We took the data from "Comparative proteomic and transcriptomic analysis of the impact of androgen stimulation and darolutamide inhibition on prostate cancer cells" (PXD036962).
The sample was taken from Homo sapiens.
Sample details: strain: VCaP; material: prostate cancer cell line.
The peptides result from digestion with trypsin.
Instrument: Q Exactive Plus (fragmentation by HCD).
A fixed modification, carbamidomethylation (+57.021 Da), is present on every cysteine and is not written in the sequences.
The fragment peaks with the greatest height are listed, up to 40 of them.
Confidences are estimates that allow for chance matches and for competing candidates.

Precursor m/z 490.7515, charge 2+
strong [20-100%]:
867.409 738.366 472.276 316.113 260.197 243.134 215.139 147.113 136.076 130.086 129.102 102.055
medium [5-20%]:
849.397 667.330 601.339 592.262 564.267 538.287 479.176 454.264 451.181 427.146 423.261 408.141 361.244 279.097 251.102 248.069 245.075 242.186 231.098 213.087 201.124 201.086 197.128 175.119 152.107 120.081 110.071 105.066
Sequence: LEAEDYLK [99%]
Mods: none
Elemental formula: C44H69N9O16
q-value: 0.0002
Neutral mass: 979.488 Da
Order taken from the database: none
Identified fragments:
  147.113 y1
  260.197 y2
  423.261 y3
  538.287 y4
  667.330 y5
  738.366 y6
  867.409 y7
  243.134 b2
  129.102 y1-H2O
  130.086 y1-NH3
  242.186 y2-H2O
  849.397 y7-H2O
  215.139 a2
  201.086 internal EA
  245.075 internal ED
  251.102 internal DY-CO
  279.097 internal DY
  316.113 internal AED
  408.141 internal EDY
  479.176 internal AEDY
  102.055 immonium E
  136.076 immonium Y